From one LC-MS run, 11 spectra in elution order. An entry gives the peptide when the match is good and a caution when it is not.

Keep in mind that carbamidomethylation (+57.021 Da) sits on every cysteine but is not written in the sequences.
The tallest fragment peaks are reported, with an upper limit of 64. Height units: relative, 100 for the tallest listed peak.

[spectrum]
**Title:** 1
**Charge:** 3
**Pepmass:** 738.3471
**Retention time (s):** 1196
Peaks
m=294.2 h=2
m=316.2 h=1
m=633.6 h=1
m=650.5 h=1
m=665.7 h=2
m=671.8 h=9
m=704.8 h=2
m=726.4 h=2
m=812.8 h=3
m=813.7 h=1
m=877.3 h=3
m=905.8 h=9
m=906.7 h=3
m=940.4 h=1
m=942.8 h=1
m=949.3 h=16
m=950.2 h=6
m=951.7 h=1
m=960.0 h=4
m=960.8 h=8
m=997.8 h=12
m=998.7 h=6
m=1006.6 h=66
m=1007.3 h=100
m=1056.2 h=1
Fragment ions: no assignments
Hits: unidentified

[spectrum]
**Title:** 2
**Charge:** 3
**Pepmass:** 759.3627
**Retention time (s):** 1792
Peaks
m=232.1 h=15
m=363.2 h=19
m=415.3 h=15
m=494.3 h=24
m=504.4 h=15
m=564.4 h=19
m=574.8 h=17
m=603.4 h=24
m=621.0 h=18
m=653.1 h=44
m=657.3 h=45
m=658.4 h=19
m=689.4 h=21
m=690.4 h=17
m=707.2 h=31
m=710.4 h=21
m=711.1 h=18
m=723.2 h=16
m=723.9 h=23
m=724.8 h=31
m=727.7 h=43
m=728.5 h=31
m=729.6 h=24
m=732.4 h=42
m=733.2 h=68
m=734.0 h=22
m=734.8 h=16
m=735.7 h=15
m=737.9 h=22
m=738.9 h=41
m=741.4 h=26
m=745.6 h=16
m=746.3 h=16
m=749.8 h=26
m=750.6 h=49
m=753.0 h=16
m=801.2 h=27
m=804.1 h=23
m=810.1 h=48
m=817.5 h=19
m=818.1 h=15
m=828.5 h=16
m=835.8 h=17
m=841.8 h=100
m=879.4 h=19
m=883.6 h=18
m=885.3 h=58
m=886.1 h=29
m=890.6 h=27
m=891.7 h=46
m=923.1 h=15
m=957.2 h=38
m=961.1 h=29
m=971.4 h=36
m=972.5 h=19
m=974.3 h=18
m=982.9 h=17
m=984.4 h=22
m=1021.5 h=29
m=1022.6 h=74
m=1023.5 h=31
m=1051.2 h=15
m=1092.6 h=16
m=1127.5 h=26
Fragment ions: no assignments
Hits: unknown

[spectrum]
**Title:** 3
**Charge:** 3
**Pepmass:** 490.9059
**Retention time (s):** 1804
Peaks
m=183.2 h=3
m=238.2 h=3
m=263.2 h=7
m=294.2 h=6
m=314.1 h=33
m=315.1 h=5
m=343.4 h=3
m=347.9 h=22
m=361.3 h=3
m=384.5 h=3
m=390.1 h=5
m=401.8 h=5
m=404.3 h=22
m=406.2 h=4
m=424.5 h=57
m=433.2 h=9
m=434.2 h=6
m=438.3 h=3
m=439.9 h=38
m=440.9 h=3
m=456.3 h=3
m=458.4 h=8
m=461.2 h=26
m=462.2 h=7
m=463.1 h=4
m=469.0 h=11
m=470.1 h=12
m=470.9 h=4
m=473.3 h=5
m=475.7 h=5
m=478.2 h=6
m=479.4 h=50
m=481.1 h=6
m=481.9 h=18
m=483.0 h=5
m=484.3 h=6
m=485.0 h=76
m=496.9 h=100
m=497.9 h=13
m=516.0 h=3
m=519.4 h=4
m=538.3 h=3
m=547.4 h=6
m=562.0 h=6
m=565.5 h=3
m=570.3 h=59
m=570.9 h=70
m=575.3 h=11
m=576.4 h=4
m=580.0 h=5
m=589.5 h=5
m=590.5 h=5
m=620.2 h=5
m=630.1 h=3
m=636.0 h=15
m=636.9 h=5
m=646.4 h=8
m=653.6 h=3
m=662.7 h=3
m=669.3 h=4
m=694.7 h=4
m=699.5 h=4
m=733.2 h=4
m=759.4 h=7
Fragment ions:
294.2	y2
314.1	b3-H2O
347.9	y5^2+
404.3	y6^2+
424.5	y10^3+
439.9	y7^2+
461.2	b4-H2O
462.2	b4-H2O iso1
479.4	b4
485.0	precursor-H2O^3+
496.9	y8^2+
538.3	y4
570.3	y9^2+
575.3	b5-H2O
576.4	b5-H2O iso1
636.0	y10^2+
Hits:
* EAMFNAIRDEFK, 99%
Cleavages seen: 8 of 11
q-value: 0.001
Residues the ladder does not order: E1-A2, D9-E10, F11-K12

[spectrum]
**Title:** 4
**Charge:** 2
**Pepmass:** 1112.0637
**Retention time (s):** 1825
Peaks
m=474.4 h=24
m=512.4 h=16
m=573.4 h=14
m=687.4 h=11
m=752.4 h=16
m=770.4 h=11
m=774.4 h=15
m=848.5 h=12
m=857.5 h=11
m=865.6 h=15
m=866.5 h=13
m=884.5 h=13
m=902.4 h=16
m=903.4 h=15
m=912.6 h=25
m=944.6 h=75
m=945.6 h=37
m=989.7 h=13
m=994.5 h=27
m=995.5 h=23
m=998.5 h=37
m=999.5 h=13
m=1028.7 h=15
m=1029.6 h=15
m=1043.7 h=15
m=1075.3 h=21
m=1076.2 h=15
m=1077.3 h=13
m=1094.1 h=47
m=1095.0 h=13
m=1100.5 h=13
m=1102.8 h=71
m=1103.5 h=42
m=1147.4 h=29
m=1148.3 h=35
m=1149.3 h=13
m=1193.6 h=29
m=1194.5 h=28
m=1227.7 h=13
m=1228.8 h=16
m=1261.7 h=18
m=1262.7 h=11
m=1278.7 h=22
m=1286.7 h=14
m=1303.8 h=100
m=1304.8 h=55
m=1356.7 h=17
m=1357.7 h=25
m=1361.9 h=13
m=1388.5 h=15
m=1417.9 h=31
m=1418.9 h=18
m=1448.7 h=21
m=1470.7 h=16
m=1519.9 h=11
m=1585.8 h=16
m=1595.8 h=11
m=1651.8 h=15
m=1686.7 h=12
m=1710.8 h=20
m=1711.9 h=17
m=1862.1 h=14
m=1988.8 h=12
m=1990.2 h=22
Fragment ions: no assignments
Hits: no peptide assigned

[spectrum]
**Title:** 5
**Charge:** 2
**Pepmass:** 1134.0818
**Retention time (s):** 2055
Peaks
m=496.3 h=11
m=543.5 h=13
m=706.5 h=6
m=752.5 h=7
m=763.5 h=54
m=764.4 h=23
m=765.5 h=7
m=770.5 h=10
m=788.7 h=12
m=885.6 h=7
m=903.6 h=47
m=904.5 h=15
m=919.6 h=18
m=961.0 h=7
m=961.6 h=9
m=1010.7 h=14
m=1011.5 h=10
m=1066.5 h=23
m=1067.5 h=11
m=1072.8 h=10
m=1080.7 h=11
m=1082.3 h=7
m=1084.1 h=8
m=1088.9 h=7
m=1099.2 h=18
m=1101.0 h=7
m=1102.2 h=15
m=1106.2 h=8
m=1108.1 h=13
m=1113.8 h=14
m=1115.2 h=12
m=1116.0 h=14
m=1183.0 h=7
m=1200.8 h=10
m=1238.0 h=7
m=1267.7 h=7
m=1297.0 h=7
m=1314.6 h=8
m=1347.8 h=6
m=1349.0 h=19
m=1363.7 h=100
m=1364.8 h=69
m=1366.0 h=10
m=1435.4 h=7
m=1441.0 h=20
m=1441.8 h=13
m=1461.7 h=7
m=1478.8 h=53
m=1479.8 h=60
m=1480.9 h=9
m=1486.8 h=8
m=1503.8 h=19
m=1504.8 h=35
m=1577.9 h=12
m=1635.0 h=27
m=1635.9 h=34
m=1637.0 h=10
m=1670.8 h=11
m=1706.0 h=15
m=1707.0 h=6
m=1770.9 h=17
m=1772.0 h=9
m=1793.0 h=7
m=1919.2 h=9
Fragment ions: no assignments
Hits: no confident match

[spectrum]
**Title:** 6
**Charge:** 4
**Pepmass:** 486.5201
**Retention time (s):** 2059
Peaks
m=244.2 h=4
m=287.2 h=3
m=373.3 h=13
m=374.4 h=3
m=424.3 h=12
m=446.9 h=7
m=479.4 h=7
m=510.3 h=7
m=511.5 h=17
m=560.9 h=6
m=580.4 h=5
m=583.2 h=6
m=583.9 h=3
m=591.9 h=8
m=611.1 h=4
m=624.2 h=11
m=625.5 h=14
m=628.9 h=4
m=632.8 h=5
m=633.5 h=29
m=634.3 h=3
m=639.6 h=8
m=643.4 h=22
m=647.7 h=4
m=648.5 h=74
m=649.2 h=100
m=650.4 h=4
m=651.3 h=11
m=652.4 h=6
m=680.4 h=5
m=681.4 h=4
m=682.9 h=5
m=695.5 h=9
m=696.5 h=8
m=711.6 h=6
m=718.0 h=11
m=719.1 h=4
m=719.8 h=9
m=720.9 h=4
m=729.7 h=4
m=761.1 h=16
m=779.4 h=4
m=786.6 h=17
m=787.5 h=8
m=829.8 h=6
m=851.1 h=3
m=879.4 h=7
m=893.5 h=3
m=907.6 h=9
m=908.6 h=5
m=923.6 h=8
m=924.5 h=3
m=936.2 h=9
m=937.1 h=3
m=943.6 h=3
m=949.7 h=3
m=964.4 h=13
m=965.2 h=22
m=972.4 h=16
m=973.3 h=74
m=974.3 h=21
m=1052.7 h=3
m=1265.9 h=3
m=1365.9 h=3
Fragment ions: no assignments
Hits: unassigned

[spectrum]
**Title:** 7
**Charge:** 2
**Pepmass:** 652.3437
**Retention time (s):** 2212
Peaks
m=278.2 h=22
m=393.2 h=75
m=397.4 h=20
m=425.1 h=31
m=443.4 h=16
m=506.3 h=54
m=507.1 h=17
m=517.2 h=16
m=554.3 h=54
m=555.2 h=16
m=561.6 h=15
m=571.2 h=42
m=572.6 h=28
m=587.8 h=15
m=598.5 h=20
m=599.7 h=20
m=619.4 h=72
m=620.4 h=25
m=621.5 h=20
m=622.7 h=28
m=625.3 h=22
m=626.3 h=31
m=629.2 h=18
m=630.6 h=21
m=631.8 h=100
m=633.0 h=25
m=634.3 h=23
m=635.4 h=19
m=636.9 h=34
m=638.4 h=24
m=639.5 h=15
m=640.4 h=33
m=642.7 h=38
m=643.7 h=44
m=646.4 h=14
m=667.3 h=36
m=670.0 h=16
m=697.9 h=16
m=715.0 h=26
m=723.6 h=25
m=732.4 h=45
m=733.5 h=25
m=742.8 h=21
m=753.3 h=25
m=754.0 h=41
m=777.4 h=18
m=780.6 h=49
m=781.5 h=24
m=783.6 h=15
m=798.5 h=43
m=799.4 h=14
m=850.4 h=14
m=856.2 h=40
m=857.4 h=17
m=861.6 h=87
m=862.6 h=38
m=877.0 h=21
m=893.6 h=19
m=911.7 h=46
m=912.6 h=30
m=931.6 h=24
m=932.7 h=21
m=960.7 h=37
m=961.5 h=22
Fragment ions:
506.3	y4
507.1	y4 iso1
554.3	b4-NH3
555.2	b4-NH3 iso1
571.2	b4
619.4	y5
620.4	y5 iso1
643.7	precursor-H2O^2+
798.5	b6
799.4	b6 iso1
Hits:
* WLRDNIFPDK, 55%

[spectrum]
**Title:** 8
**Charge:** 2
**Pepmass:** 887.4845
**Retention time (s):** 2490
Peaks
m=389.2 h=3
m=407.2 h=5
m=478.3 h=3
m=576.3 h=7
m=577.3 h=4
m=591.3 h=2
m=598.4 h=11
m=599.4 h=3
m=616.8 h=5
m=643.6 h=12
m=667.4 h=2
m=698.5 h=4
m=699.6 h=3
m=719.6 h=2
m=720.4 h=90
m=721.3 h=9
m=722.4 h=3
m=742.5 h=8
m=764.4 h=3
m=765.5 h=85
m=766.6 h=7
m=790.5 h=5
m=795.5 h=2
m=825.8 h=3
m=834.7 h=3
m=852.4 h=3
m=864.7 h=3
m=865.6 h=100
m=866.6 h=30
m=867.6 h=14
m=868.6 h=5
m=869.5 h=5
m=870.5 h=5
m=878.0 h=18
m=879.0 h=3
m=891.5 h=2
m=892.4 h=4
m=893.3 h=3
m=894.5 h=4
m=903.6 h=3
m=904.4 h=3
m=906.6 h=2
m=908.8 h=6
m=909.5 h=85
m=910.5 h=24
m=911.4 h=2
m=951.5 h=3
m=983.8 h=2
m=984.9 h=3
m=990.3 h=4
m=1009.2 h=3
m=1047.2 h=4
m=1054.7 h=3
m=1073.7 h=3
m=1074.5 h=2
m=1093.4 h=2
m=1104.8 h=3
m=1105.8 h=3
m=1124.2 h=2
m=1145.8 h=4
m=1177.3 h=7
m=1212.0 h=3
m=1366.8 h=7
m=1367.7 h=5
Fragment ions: no assignments
Hits: none found

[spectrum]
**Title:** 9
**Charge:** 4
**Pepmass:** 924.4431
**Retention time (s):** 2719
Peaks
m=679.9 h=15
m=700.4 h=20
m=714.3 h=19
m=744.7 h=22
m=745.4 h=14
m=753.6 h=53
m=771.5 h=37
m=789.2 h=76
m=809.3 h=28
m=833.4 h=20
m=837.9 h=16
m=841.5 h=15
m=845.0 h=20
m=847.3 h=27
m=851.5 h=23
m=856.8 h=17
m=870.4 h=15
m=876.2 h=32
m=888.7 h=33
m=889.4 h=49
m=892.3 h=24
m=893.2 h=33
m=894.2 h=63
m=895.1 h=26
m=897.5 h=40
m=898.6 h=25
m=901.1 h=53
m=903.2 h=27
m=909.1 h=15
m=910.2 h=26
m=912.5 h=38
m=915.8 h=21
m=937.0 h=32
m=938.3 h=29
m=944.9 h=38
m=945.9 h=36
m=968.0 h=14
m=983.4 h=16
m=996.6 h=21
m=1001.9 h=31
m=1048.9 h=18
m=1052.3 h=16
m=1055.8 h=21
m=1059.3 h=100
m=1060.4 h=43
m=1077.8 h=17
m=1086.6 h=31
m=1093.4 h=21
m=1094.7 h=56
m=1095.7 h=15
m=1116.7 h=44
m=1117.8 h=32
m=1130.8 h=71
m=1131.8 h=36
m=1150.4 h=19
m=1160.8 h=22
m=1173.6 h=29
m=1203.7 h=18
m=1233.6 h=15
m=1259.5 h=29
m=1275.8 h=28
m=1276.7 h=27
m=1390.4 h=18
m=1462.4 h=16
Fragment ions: no assignments
Hits: not identified

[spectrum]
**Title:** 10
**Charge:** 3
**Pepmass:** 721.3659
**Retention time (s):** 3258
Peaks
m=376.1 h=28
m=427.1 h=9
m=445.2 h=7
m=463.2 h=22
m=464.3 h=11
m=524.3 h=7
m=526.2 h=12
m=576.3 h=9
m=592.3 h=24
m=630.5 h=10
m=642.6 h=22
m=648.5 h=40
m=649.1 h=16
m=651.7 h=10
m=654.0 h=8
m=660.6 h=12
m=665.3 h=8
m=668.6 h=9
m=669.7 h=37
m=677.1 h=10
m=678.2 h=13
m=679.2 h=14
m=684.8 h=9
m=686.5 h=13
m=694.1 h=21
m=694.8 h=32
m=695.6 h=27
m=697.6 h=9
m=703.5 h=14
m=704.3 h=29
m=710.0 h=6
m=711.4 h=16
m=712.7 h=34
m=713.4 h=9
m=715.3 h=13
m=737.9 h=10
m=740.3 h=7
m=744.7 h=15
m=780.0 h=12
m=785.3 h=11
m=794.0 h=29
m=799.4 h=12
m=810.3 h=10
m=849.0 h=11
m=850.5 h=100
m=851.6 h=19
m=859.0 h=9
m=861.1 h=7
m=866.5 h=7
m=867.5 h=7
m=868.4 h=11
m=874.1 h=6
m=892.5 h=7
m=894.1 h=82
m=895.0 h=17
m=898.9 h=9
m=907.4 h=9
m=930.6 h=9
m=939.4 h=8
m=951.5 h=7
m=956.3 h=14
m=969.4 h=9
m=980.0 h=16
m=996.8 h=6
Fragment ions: no assignments
Hits: no peptide assigned

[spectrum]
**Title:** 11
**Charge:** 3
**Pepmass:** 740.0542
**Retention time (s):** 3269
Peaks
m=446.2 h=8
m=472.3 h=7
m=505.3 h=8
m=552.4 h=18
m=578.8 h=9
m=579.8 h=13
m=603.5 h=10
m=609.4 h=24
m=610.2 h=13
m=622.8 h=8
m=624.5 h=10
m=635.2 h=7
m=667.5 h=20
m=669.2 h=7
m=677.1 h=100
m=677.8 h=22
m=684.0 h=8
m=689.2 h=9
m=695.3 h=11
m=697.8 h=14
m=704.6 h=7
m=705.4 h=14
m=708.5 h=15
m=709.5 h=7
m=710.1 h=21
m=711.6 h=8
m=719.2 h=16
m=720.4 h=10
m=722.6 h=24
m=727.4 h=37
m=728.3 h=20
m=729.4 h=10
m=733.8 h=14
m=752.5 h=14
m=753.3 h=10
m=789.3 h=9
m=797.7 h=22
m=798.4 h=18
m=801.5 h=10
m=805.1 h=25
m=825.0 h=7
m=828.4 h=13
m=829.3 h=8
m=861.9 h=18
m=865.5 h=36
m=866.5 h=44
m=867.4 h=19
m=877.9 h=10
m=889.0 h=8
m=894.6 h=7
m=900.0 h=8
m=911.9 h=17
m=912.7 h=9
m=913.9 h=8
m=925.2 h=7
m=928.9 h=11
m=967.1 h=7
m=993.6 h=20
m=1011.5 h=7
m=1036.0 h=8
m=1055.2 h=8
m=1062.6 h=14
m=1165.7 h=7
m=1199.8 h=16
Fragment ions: no assignments
Hits: no confident match

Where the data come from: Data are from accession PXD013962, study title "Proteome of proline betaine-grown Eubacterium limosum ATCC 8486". Organism of origin: Eubacterium limosum. Recorded for this sample: strain: ATCC 8486; material: cells; medium: defined medium with 50 mM proline betaine; treatment: growth substrate proline betaine. The protease here was trypsin. The mass spectrometer was Orbitrap Fusion. The fragment scans are low resolution (about ±0.5 m/z).